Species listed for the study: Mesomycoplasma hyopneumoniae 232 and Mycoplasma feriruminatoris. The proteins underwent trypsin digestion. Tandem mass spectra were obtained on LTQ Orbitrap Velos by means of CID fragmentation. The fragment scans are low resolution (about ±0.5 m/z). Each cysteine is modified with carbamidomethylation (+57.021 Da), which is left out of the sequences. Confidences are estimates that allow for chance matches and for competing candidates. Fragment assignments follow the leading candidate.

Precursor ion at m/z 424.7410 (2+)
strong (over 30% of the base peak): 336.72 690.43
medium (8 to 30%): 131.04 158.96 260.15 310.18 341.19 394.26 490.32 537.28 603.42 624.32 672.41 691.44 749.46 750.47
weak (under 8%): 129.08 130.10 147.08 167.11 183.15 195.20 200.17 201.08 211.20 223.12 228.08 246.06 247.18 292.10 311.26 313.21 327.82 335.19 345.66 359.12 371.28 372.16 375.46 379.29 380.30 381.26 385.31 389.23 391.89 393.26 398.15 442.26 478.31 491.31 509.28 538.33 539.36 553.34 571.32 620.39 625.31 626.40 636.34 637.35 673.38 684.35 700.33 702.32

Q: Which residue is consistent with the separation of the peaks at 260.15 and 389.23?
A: gap=129.08; residue=glutamate (E); residue mass=129.04

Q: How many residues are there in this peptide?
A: 8 residues.

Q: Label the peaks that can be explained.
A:
y(1)-H2O: 129.08
a(2): 131.04
y(1): 147.08
b(2): 158.96
b(3)-H2O: 228.08
b(3): 246.06
y(2): 260.15
y(6)-H2O 2+: 336.72
b(4)-H2O: 341.19
y(6) 2+: 345.66
b(4): 359.12
y(3)-H2O: 371.28
y(7) 2+: 381.26
y(3): 389.23
b(5)-H2O: 442.26
y(4): 490.32
y(4) isotope: 491.31
b(6)-H2O: 571.32
y(5): 603.42
y(6)-H2O: 672.41
b(7)-H2O: 684.35
y(6): 690.43
y(6) isotope: 691.44
b(7): 702.32

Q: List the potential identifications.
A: SASLTEIK (prob. 99%)